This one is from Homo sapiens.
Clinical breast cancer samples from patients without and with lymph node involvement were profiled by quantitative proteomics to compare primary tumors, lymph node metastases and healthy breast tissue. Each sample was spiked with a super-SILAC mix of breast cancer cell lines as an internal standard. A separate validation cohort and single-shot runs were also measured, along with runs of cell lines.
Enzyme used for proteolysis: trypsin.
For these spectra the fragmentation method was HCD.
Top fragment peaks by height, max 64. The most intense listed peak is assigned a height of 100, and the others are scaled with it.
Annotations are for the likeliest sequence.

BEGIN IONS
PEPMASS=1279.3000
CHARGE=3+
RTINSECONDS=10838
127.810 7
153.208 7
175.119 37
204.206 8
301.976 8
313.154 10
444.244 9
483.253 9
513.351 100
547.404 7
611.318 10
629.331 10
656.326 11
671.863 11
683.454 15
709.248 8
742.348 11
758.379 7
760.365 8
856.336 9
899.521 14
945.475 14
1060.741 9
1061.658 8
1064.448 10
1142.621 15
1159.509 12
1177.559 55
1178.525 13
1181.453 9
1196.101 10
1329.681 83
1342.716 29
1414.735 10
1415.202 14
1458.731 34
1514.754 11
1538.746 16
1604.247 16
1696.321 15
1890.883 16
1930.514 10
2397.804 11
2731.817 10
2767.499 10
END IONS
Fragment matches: 175.119 y1 | 444.244 b5 | 483.253 b6-H2O | 513.351 y4 | 611.318 b7-H2O | 629.331 b7 | 671.863 y12++ | 683.454 y6 | 742.348 b8-H2O | 760.365 b8 | 899.521 y8 | 945.475 y17++ | 1064.448 b11 | 1142.621 y10 | 1159.509 b12-H2O | 1196.101 y22++ | 1329.681 y25++ | 1342.716 y12 | 1414.735 y27++ | 1514.754 y14 | 1696.321 y32++
Candidates, best first:
  LGTTAGQMC[Carbamidomethyl]SGLPGLSSVDINNFGDSINESEGIPLKR selected as M+1 0.85
  other 0.15
Calculated monoisotopic mass: 3833.8564 Da; Share of listed intensity explained: 59%; Bond coverage: 15 of 36; From protein: Proliferation marker protein Ki-67 (MKI67, P46013); Protein positions: 467-503; Protein's organism: Homo sapiens; Order not shown by the fragments: L1-A5, G6-Q7, C9-S10, P13-L15, S16-I20, N21-F23, G24-D25, S26-I27, N28-E29, S30-E31, G32-I33, P34-K36